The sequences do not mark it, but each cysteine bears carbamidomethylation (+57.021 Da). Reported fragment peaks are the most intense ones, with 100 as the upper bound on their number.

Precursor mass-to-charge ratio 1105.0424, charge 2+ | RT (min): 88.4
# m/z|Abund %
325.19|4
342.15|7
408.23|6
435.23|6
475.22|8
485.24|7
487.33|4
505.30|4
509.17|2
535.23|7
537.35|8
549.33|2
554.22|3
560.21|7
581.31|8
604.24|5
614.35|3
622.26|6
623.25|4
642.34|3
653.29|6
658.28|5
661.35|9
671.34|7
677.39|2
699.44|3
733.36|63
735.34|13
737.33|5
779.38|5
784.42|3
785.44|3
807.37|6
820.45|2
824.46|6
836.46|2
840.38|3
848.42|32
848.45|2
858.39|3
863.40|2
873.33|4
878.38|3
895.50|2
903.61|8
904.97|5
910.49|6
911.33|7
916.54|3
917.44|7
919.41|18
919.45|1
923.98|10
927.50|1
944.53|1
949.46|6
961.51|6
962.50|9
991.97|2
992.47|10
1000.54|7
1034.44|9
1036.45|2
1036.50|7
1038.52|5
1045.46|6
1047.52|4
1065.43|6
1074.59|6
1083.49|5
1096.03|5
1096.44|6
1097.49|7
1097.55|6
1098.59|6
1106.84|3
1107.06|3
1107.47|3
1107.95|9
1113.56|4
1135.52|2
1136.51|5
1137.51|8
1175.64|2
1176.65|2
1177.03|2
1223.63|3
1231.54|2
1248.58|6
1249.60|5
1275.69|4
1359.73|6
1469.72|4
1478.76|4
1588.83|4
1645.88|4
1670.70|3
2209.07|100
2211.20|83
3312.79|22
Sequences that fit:
* DM(ox)VLM(ox)IILLTDGEPNSYPR, very strong, 99%
PTMs: oxidation on M2 and oxidation on M5; Theoretical neutral mass: 2208.0806 Da; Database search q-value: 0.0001; Source protein: Inter-alpha-trypsin inhibitor heavy chain H3 (LOC113055110, A0A6P6KX68); Residues: 394-412; Neutral mass: 2208.070 Da; Order not fixed by the main ion series: M2-L4, G12-E13, P14-S16, Y17-R19
Ion assignments: precursor+ = 2209.07; y6+ = 733.36; b7+ = 848.42; y8+ = 919.41; b6+ = 735.34; y9+ = 1034.44; b4+ = 475.22; b6-CH4SO+ = 671.34; b8+ = 961.51; b9+ = 1074.59; y11+ = 1248.58; b5+ = 622.26; y3+ = 435.23; precursor-H2O++ = 1096.03; y18-H2O++ = 1038.52; b5-H2O+ = 604.24; y18++ = 1047.52; b7-CH4SO+ = 784.42; y10+ = 1135.52; b10+ M+1 = 1176.65; y11-NH3+ = 1231.54; b10+ = 1175.64

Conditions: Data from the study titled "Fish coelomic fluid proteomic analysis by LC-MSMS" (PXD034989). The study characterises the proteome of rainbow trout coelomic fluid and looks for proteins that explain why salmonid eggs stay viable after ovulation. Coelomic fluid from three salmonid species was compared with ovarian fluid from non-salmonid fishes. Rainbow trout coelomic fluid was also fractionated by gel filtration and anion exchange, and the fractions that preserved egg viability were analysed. Digest: trypsin. Acquisition was done on timsTOF Pro.